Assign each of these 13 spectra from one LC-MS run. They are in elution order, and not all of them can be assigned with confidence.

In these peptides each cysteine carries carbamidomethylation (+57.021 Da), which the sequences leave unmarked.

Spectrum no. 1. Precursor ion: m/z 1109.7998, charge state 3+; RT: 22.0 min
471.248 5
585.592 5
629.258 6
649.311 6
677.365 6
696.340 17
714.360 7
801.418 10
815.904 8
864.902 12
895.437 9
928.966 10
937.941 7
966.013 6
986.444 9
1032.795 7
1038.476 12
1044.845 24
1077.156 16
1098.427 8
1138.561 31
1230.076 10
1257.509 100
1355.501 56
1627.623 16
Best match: KDPAFGGKHEAPSS[Phospho]PISGQPCGDDQNAS[Phospho]PSK as its M+1 isotope (confidence 40%) or KDPAFGGKHEAPSS[Phospho]PISGQPCGDDQNASPS[Phospho]K as its M+1 isotope (confidence 10%) or KDPAFGGKHEAPS[Phospho]SPISGQPCGDDQNAS[Phospho]PSK as its M+1 isotope (confidence 5%)
Interpreted peaks (first sequence):
1257.509  y12-H3PO4
1355.501  y12
1138.561  b11
696.340  b14-H3PO4(2+)
1627.623  y15
801.418  b8
986.444  b19(2+)
1098.427  y10
629.258  y12-H3PO4(2+)
471.248  y5-H3PO4

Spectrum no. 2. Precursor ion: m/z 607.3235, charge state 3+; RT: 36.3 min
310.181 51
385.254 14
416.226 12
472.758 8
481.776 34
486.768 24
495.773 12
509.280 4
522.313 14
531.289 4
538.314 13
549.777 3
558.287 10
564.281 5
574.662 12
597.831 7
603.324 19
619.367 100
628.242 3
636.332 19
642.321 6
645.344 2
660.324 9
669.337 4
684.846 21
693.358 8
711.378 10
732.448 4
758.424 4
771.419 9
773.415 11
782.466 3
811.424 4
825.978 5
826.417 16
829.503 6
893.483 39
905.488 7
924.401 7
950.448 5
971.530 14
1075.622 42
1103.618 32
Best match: ASTRPPTLS[Phospho]PIPHIPR (confidence 98%)
Calculated monoisotopic mass: 1818.9506 Da
Mass error: -1.0 ppm
Organism: Homo sapiens
Order taken from the database: A1-R4, P5-T7, L8-S9, I14-R16
Interpreted peaks:
619.367  y5
893.483  b9-H3PO4
1103.618  b11-H3PO4
522.313  y4
385.254  y3
416.226  b4
495.773  b10-H3PO4(2+)
574.662  precursor-H3PO4(3+)
711.378  b7
693.358  b7-H2O
829.503  y7
825.978  y15-H3PO4(2+)
732.448  y6
782.466  y14-H3PO4(2+)
645.344  y11-H2O(2+)

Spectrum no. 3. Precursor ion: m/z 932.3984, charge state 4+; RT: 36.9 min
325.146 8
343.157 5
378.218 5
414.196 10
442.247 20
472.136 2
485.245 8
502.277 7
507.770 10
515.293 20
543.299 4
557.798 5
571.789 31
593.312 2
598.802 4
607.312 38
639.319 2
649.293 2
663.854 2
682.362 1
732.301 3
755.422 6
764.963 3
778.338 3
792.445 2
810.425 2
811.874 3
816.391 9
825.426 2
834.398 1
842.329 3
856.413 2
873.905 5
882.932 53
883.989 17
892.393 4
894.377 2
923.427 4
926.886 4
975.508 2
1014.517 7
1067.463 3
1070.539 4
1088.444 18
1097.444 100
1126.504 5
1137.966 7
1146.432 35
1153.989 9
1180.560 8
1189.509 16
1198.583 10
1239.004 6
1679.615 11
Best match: no reliable match

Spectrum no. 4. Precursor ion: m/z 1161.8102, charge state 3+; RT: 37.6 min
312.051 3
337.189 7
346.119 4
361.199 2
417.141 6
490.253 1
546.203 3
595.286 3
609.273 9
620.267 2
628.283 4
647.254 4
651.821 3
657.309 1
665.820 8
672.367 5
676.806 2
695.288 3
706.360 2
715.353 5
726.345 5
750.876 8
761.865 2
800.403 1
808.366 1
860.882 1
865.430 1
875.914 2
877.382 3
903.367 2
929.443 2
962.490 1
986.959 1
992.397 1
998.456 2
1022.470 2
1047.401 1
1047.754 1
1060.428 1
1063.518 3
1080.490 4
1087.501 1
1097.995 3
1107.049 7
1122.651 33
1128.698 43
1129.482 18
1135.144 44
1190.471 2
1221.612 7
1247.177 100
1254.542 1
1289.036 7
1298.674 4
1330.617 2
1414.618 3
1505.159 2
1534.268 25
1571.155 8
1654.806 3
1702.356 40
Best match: GM[Oxidation]ATCFAYGQTGSGKTHTMGGDFSGKNQDCS[Phospho]K as its M+1 isotope (confidence 20%) or GMATCFAYGQTGSGKTHTM[Oxidation]GGDFSGKNQDCS[Phospho]K as its M+1 isotope (confidence 15%)
Interpreted peaks (first sequence):
877.382  b17-H2O(2+)
1505.159  b29(2+)
1190.471  b23(2+)
1254.542  y23(2+)

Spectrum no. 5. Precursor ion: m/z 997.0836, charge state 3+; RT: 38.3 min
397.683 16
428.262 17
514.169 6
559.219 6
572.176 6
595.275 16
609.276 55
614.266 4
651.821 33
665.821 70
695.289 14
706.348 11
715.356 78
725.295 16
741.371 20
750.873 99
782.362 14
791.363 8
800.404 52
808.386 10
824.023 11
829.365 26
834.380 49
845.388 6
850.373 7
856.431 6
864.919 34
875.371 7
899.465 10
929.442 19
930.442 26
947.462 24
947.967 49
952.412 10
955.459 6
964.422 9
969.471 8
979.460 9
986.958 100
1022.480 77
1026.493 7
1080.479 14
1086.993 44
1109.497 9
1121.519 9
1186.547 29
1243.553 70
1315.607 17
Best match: CGSGPVHISGQHLVAVEEDAES[Phospho]EDEEE (confidence 90%)
Calculated monoisotopic mass: 2988.1968 Da
Mass error: +10.7 ppm
Organism: Homo sapiens
Order taken from the database: C1-H7, S9-G10, S22-E27
Interpreted peaks:
986.958  b19(2+)
750.873  b15(2+)
715.356  b14(2+)
1022.480  b20(2+)
665.821  b13(2+)
1243.553  b24-H3PO4(2+)
609.276  b12(2+)
800.404  b16(2+)
1086.993  b21(2+)
864.919  b17(2+)
929.442  b18(2+)
695.289  b7
1080.479  b11
706.348  b14-H2O(2+)
952.412  b10
808.386  b8
1121.519  b22-H3PO4(2+)
964.422  precursor-H3PO4(3+)
856.431  b17-NH3(2+)

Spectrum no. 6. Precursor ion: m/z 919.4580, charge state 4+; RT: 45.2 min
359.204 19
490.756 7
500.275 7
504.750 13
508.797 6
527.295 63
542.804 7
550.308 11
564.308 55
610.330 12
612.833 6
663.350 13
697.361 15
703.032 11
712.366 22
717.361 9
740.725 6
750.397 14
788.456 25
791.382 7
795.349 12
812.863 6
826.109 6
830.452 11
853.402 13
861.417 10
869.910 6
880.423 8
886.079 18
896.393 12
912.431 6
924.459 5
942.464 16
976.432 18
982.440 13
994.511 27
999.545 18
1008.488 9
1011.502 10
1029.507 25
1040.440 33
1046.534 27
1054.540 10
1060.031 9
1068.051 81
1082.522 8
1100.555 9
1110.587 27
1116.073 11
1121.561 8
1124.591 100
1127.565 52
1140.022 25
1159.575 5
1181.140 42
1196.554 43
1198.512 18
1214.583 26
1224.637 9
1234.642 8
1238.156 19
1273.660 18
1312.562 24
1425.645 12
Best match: no reliable match

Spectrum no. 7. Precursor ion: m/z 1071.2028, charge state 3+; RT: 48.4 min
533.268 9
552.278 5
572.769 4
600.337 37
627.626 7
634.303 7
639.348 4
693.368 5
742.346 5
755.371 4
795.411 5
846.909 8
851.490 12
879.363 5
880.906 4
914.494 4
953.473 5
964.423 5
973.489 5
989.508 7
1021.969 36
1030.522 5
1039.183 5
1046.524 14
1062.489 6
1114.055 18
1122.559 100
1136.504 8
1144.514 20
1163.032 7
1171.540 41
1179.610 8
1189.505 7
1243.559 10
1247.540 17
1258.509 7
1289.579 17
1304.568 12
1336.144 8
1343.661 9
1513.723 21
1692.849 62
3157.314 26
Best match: LVNTLNTIPSLGQS[Phospho]PGPVVVSNNSSAHGSQR as its M+1 isotope (confidence 55%)
Interpreted peaks:
1122.559  y23-H3PO4(2+)
1692.849  y17
1171.540  y23(2+)
1144.514  y11
851.490  b8-H2O
1243.559  y12
846.909  y17(2+)
1163.032  y23-NH3(2+)
1030.522  y21-H3PO4(2+)
742.346  y7
572.769  y11(2+)

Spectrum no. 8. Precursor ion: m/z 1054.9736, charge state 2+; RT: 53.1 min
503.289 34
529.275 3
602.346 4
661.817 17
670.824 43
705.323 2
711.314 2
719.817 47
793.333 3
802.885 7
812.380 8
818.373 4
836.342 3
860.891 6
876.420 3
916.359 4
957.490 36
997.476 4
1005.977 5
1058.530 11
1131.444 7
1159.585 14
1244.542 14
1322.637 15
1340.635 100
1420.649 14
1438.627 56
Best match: SFSLS[Phospho]SNFTTPEEVPTGTK (confidence 30%) or S[Phospho]FSLSSNFTTPEEVPTGTK (confidence 20%) or SFS[Phospho]LSSNFTTPEEVPTGTK (confidence 20%) or SFSLSS[Phospho]NFTTPEEVPTGTK (confidence 20%)
Organism: Homo sapiens
Interpreted peaks (first sequence):
957.490  y9
503.289  y5
1159.585  y11
1058.530  y10
1005.977  precursor-H3PO4(2+)
602.346  y6
705.323  b7-H3PO4

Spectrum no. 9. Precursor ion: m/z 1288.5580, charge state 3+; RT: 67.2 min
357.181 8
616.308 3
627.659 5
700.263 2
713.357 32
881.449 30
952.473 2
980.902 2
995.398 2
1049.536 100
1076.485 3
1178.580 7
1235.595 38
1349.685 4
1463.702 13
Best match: APEGDDFLS[Phospho]LHAES[Phospho]DGEGALQVDLGEPAPAPPAADSR as its M+2 isotope (confidence 85%)
Calculated monoisotopic mass: 3860.6456 Da
Organism: Homo sapiens
Order taken from the database: A1-V22, D23-L24, P29-A30, P32-R37
Interpreted peaks:
1049.536  y11
1235.595  y13
713.357  y7
881.449  y9
1463.702  y15
357.181  y7(2+)
1178.580  y12
616.308  y6
952.473  y10

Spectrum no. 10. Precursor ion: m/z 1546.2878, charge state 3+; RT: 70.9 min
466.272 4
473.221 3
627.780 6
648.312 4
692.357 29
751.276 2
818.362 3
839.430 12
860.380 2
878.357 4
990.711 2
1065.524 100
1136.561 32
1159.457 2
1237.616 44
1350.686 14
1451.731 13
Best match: DDPPTHSQPDS[Phospho]DDEAEEIQWS[Phospho]DDENTATLTAPEFPEFATK as its M+1 isotope (confidence 45%) or DDPPTHSQPDS[Phospho]DDEAEEIQWSDDENT[Phospho]ATLTAPEFPEFATK as its M+1 isotope (confidence 15%) or DDPPTHSQPDSDDEAEEIQWS[Phospho]DDENT[Phospho]ATLTAPEFPEFATK as its M+1 isotope (confidence 5%) or DDPPTHSQPDS[Phospho]DDEAEEIQWS[Phospho]DDEN[Deamidated]TATLTAPEFPEFATK (confidence 5%)
Interpreted peaks (first sequence):
1065.524  y9
1237.616  y11
1136.561  y10
692.357  y6
1350.686  y12
1451.731  y13
839.430  y7
878.357  b8
466.272  y4
648.312  internal-PPTHSQ
1159.457  b11-H3PO4

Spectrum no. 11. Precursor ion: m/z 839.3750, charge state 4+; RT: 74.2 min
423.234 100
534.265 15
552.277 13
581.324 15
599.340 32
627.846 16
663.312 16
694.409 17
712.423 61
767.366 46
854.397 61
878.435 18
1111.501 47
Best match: LLTAAELLLDYDTGS[Phospho]EEAEEGAESSQEPVAH (confidence 30%) or LLTAAELLLDYDT[Phospho]GSEEAEEGAESSQEPVAH (confidence 15%) or LLTAAELLLDY[Phospho]DTGSEEAEEGAESSQEPVAH (confidence 15%)
Interpreted peaks (first sequence):
423.234  y4
854.397  y8
712.423  b7
1111.501  y11
767.366  y7
599.340  b6
694.409  b7-H2O
663.312  y6-NH3
581.324  b6-H2O
534.265  y5-H2O
552.277  y5

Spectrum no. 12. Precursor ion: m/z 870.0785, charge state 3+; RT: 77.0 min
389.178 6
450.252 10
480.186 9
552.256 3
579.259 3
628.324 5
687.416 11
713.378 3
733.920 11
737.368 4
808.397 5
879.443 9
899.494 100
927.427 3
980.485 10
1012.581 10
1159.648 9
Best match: S[Phospho]S[Phospho]KSFSLDEPPLFIPDNIATIR as its M+1 isotope (confidence 10%) or S[Phospho]SKS[Phospho]FSLDEPPLFIPDNIATIR as its M+1 isotope (confidence 10%) or S[Phospho]SKSFS[Phospho]LDEPPLFIPDNIATIR as its M+1 isotope (confidence 10%) or SS[Phospho]KSFS[Phospho]LDEPPLFIPDNIATIR as its M+1 isotope (confidence 10%)
Interpreted peaks (first sequence):
899.494  y8
733.920  y13(2+)
687.416  y6
1012.581  y9
450.252  y8(2+)
1159.648  y10

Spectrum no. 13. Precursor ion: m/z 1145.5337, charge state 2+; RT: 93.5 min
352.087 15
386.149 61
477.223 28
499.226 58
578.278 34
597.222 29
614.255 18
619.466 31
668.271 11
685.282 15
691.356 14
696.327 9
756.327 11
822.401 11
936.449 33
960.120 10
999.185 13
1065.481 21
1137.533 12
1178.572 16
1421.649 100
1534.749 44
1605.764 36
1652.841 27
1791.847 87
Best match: [Carbamyl]-NNNIDAAIENIENMLTSENK (confidence 85%)
Calculated monoisotopic mass: 2289.0543 Da
Mass error: -0.6 ppm
Organism: Homo sapiens
Order taken from the database: N1-N3, E9-N10, S17-K20
Interpreted peaks:
1421.649  y12
1791.847  y16
386.149  b3
499.226  b4
1534.749  y13
1605.764  y14
578.278  y5
936.449  y8
597.222  b5-NH3
477.223  y4
1065.481  y9
614.255  b5
1178.572  y10
685.282  b6
691.356  y6
668.271  b6-NH3
756.327  b7
822.401  y7

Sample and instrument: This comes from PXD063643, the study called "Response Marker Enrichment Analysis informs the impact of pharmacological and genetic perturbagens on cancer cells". Sample organism: Homo sapiens. Experimental condition: strain: P31/FUJ; material: acute myeloid leukaemia cell line cells; health: acute myeloid leukaemia; treatment: cytarabine; dose: 2 µM; time: 2 h; extract: phosphopeptide enrichment (TiO2). Proteins were proteolysed with trypsin. Acquisition instrument: Q Exactive.